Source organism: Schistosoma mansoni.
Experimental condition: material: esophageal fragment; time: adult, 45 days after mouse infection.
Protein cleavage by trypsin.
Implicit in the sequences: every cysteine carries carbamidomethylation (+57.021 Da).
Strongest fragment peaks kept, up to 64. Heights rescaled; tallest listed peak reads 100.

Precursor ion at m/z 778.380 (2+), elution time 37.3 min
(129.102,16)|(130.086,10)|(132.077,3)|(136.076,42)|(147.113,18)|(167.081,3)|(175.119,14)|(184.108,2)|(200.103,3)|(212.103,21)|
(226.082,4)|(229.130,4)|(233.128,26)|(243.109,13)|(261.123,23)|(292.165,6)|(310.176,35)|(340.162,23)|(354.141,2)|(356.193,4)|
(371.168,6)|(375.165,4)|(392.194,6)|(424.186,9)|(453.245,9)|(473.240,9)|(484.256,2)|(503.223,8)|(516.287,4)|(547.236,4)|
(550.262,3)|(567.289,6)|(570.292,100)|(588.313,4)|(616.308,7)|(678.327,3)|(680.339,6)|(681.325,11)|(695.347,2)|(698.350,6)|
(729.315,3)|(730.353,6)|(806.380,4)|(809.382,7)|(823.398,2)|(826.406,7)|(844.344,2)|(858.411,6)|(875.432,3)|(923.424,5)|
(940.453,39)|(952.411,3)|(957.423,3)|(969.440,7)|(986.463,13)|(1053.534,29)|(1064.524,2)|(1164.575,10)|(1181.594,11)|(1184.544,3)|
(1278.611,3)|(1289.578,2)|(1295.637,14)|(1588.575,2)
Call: YPNQLNQQPYYK
Conf.: 0.98
PTMs: none | Calculated monoisotopic mass: 1554.7467 Da | Intensity explained: 86% | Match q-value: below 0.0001 | Measured neutral mass: 1554.745 Da
Marked peaks: y1 at 147.113; y2 at 310.176; y3 at 473.240; y4 at 570.292; y5 at 698.350; y6 at 826.406; y7 at 940.453; y8 at 1053.534; y9 at 1181.594; y10 at 1295.637; b2 at 261.123; b3 at 375.165; b4 at 503.223; b5 at 616.308; b6 at 730.353; b7 at 858.411; b8 at 986.463; y1-H2O at 129.102; y1-NH3 at 130.086; y2-H2O at 292.165; y5-NH3 at 681.325; y6-NH3 at 809.382; y7-NH3 at 923.424; y9-NH3 at 1164.575; y10-NH3 at 1278.611; b8-NH3 at 969.440; a2 at 233.128; a5 at 588.313; internal PN-CO at 184.108; internal PN at 212.103; internal NQ at 243.109; internal PNQ at 340.162; internal NQL at 356.193; internal NQQ at 371.168; internal PYY at 424.186; internal PNQL at 453.245; internal PNQLN at 567.289; internal PNQLNQ at 695.347; Y immonium at 136.076